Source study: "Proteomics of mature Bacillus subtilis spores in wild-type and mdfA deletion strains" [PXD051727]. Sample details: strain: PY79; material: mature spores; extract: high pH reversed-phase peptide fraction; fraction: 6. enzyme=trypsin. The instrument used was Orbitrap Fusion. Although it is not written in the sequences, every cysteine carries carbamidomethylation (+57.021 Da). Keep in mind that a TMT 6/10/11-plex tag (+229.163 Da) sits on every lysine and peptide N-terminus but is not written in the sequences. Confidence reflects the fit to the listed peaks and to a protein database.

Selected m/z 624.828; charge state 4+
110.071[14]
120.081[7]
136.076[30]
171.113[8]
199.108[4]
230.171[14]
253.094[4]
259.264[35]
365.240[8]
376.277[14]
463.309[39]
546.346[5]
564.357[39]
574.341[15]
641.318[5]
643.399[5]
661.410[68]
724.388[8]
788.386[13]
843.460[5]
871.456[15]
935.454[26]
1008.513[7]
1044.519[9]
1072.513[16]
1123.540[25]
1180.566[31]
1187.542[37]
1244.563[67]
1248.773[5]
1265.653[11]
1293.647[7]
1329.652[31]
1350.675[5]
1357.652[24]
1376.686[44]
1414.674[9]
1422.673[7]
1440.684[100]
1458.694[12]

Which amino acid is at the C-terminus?
K, that is, lysine.

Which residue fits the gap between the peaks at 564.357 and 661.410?
The difference is 97.053, which corresponds to proline (P), residue mass 97.053.

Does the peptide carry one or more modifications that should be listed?
Yes, this peptide has oxidation on M2.

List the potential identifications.
YM(+15.99)TFFHDGLTIYTPTSK - 99%

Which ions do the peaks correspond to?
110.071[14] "immonium H"
120.081[7] "immonium F"
136.076[30] "immonium Y"
171.113[8] "internal-GL"
199.108[4] "internal-TP"
230.171[14] "tag ion"
253.094[4] "internal-HD"
259.264[35] "?"
365.240[8] "a1"
376.277[14] "y1"
463.309[39] "y2"
546.346[5] "y3-H2O"
564.357[39] "y3"
574.341[15] "?"
641.318[5] "b3"
643.399[5] "y4-H2O"
661.410[68] "y4"
724.388[8] "b4-CH4SO"
788.386[13] "b4"
843.460[5] "?"
871.456[15] "b5-CH4SO"
935.454[26] "b5"
1008.513[7] "b6-CH4SO"
1044.519[9] "a6"
1072.513[16] "b6"
1123.540[25] "b7-CH4SO"
1180.566[31] "b8-CH4SO"
1187.542[37] "b7"
1244.563[67] "b8"
1248.773[5] "?"
1265.653[11] "?"
1293.647[7] "b9-CH4SO"
1329.652[31] "a9"
1350.675[5] "?"
1357.652[24] "b9"
1376.686[44] "?"
1414.674[9] "?"
1422.673[7] "?"
1440.684[100] "b10-H2O"
1458.694[12] "b10"

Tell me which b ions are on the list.
b3, b4, b5, b6, b7, b8, b9 and b10.